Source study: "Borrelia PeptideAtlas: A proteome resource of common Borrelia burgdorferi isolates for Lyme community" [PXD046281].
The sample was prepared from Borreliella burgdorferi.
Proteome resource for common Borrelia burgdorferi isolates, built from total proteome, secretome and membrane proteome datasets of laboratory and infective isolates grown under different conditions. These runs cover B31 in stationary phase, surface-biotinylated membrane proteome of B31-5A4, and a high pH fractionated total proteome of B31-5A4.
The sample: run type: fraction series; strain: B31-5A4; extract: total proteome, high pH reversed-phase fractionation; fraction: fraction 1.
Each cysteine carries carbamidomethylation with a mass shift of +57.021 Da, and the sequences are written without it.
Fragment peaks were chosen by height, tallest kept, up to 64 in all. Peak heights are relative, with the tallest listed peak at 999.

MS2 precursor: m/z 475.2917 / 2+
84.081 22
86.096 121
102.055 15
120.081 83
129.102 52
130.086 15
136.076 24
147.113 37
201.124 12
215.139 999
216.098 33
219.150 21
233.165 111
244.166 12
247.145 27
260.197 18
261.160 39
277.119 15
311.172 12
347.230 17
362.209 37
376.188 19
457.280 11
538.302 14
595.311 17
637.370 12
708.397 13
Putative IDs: unidentified